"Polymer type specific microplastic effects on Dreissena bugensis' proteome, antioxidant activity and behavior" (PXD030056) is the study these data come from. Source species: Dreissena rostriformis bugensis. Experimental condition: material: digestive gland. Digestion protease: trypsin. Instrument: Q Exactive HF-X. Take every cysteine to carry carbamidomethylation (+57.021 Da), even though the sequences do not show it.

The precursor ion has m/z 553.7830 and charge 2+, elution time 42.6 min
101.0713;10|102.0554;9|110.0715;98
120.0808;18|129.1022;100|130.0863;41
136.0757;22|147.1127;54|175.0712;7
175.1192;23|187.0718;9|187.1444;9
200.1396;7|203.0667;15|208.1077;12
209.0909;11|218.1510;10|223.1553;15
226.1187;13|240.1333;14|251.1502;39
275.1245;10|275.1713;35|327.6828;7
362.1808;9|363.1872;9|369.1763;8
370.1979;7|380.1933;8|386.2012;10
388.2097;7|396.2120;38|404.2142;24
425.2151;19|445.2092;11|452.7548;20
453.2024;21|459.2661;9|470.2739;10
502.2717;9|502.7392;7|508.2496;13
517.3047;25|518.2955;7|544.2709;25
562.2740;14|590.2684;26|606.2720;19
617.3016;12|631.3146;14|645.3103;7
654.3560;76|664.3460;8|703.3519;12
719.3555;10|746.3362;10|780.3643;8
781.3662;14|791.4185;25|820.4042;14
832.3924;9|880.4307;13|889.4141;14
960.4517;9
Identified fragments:
m/z 147.1127: y1 +K
m/z 218.1510: y2 +A
m/z 275.1713: y3 +G
m/z 404.2142: y4 +E
m/z 517.3047: y5 +L
m/z 654.3560: y6 +H
m/z 327.6828: y6²⁺
m/z 791.4185: y7 +H
m/z 396.2120: y7²⁺
m/z 452.7548: y8²⁺ +L
m/z 203.0667: b2 +SD
m/z 453.2024: b4 +LH
m/z 590.2684: b5 +H
m/z 703.3519: b6 +L
m/z 832.3924: b7 +E
m/z 889.4141: b8 +G
m/z 445.2092: b8²⁺
m/z 960.4517: b9 +A
m/z 129.1022: y1-H2O
m/z 130.0863: y1-NH3
m/z 200.1396: y2-H2O
m/z 386.2012: y4-H2O
m/z 175.0712: a2
m/z 425.2151: a4
m/z 562.2740: a5
m/z 187.0718: internal EG
m/z 223.1553: internal LH-CO
m/z 251.1502: internal LH
m/z 275.1245: internal HH
m/z 362.1808: internal HLE-H2O
m/z 380.1933: internal HLE
m/z 388.2097: internal LHH
m/z 102.0554: imm. E
m/z 110.0715: imm. H
Hits:
  SDLHHLEGAK | 99%
Monoisotopic mass: 1105.5516 Da
Precursor error: -0.2 ppm
Matched intensity: 70%
Backbone bonds with an ion: 8 of 9
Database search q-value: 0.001
Protein match: EF-hand domain-containing protein (DPMN_065614, A0A9D3YXI5)
Precursor neutral mass: 1105.551 Da
Stretches of unproven order: S1-D2